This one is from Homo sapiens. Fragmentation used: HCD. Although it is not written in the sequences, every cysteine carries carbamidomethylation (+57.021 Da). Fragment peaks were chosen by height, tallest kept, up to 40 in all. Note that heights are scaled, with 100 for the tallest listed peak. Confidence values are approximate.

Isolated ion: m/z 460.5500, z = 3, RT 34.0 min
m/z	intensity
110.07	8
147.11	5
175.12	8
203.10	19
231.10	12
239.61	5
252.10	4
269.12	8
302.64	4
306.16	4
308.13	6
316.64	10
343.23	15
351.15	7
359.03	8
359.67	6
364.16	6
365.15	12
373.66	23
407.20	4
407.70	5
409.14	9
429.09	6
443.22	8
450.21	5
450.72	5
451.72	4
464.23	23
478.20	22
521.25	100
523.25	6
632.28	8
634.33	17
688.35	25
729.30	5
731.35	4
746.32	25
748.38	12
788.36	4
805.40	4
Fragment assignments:
| m/z | ion |
|---|---|
| 175.12 | y1 |
| 306.16 | y2 |
| 407.20 | y3 |
| 464.23 | y4 |
| 521.25 | y5 |
| 634.33 | y6 |
| 748.38 | y7 |
| 805.40 | y8 |
| 451.72 | y9 2+ |
| 364.16 | b3 |
| 478.20 | b4 |
| 239.61 | b4 2+ |
| 632.28 | b6 |
| 316.64 | b6 2+ |
| 746.32 | b7 |
| 373.66 | b7 2+ |
| 731.35 | y7-NH3 |
| 788.36 | y8-NH3 |
| 443.22 | y9-NH3 2+ |
| 308.13 | b6-NH3 2+ |
| 729.30 | b7-NH3 |
| 365.15 | b7-NH3 2+ |
| 450.21 | a4 |
| 269.12 | internal-NPG |
| 110.07 | immonium H |
Potential peptides:
1) PEHNPGNLGGTMR (prob. 90%)
Chemical formula: C56H90N20O19S
Theoretical neutral mass: 1378.6412 Da
Precursor error: -9.4 ppm
Matched intensity: 71%
Bond coverage: 10 of 12
Source protein: CTP synthase 2 (CTPS2, Q9NRF8)
Residues whose order the peaks leave open: P1-H3